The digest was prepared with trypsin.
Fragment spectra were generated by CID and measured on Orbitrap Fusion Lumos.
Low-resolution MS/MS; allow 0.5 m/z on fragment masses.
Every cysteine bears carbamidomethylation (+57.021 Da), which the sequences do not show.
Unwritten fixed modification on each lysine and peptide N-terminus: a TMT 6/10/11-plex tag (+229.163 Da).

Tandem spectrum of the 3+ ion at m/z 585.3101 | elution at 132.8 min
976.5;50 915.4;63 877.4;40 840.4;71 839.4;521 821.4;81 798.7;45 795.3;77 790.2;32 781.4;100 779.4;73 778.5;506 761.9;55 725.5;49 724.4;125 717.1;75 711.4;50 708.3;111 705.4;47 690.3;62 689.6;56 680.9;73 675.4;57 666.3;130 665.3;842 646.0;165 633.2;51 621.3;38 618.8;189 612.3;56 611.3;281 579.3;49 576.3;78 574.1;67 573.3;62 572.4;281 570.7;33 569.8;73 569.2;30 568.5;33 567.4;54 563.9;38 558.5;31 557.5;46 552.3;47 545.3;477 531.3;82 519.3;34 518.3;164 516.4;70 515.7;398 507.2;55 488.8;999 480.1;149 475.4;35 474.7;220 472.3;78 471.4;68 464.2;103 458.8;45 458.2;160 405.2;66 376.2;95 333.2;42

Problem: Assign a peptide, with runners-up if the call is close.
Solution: DIYSMHIFLTER - 0.99

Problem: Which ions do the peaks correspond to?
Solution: y3 (405.2) | b2 or y7 2+ (458.2) | b6 2+ (488.8) | y4 (518.3) | y4 isotope (519.3) | b7 2+ (545.3) | y9 2+ (567.4) | b8 2+ (618.8) | b3 (621.3) | y5 (665.3) | y5 isotope (666.3) | b9 2+ (675.4) | b4-H2O (690.3) | y11 2+ (705.4) | b4 (708.3) | y6 (778.5) | y6 isotope (779.4) | b11-H2O 2+ (781.4) | b5-H2O (821.4) | b5 (839.4) | b5 isotope (840.4) | y7 (915.4) | b6 (976.5)

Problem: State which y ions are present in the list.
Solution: y3, y4, y5, y6, y7, y9 and y11.

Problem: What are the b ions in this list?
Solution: b3, b4, b5, b6, b7, b8 and b9.

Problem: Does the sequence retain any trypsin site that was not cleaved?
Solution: No.

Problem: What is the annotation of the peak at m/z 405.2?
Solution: mz=405.2; ion=y3; description=the last 3 residues (TER), charge 1+